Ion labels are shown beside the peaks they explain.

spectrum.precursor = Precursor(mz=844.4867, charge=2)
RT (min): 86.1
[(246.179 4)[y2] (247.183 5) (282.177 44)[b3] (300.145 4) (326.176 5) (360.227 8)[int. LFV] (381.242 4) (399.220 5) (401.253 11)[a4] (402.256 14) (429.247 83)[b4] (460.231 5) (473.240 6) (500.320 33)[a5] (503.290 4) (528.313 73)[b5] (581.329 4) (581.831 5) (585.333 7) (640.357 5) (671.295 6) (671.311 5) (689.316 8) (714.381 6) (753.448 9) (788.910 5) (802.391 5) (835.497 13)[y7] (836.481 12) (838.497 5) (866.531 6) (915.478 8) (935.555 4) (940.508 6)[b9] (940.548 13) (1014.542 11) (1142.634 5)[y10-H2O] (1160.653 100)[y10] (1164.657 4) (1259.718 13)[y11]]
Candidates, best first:
- PALFVPEVSFELLVK	strong, 90%
Elemental formula: C83H130N16O21 | Error: -0.5 ppm | Matched intensity: 68% | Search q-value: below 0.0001 | Neutral mass: 1686.959 Da

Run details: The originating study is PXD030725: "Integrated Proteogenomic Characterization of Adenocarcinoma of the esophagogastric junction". In terms of species, the sample is from Homo sapiens. Recorded for this sample: material: esophagogastric junction tissue. The peptides result from digestion with trypsin. The instrument was autoflex.